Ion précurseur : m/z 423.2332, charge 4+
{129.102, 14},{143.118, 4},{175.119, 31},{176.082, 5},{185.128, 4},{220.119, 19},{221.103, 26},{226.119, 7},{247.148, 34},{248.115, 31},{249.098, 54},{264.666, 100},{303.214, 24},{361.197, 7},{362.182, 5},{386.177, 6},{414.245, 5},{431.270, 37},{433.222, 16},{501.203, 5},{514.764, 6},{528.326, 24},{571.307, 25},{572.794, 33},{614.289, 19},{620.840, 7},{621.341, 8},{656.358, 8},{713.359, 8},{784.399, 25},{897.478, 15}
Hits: {"QHIAVLDRNDPQKR": 0.99}
Formula: C71H120N26O22
Calculated monoisotopic mass: 1688.9070 Da
Mass error: -2.0 ppm
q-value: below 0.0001
Source protein: non-reducing end alpha-L-arabinofuranosidase (abfA, A0A0H3C6Q9)
Location: 300-313
Species: Caulobacter vibrioides
Order taken from the database: Q1-I3, D7-D10
Fragment matches:
| m/z | ion |
|---|---|
| 175.119 | y1 |
| 303.214 | y2 |
| 431.270 | y3 |
| 528.326 | y4 |
| 264.666 | y4^2+ |
| 514.764 | y8^2+ |
| 571.307 | y9^2+ |
| 620.840 | y10^2+ |
| 656.358 | y11^2+ |
| 414.245 | y3-NH3 |
| 248.115 | b2-H2O |
| 249.098 | b2-NH3 |
| 361.197 | b3-H2O |
| 362.182 | b3-NH3 |
| 433.222 | b4-NH3 |
| 572.794 | b10-H2O^2+ |
| 185.128 | internal IA |
| 226.119 | internal PQ |
| 386.177 | internal DRN |
| 501.203 | internal DRND |
| 621.341 | y10^2+ isotope |

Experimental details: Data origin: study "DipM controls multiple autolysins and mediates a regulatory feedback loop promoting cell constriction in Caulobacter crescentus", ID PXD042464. The sample was taken from Caulobacter vibrioides. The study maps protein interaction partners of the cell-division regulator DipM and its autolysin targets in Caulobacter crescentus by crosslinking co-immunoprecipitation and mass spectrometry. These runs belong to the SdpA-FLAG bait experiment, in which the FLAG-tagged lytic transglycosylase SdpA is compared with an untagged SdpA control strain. Conditions of this sample: strain: NA1000 derivative; material: cells; extract: anti-FLAG co-immunoprecipitation after formaldehyde crosslinking. The peptides result from digestion with trypsin. Fragmentation was carried out by HCD, with Q Exactive Plus as the instrument.